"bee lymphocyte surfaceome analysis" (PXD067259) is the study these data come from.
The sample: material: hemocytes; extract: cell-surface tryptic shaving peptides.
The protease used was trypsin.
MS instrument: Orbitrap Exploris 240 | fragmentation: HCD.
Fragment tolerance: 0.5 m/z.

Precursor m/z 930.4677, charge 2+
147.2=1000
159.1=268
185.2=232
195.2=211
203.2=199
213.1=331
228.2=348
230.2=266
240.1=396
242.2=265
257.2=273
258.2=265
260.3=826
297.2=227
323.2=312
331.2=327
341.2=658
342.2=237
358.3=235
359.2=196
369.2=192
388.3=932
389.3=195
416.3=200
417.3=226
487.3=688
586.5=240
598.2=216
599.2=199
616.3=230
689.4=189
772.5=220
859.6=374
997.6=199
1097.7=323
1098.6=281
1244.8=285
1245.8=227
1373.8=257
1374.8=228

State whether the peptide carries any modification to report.
No, none.

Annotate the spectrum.
- y1, 147.2
- y2, 260.3
- y4, 388.3
- y6, 586.5
- y7, 772.5
- y8, 859.6
- y10, 1097.7
- y11, 1244.8
- y12, 1373.8
- b5, 616.3
- y2-H2O, 242.2
- b2-H2O, 213.1
- b3-H2O, 341.2
- b5-H2O, 598.2
- a2, 203.2
- a3 or y3, 331.2
- y5 or b4, 487.3
- W immonium, 159.1
- y4 isotope, 389.3
- y10 isotope, 1098.6
- y11 isotope, 1245.8
- y12 isotope, 1374.8

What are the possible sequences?
ETQQEFTHSWVVGALK (prob. 99%)

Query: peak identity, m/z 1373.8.
m/z 1373.8 is identified as y12, representing the last 12 residues (EFTHSWVVGALK), charge 1+.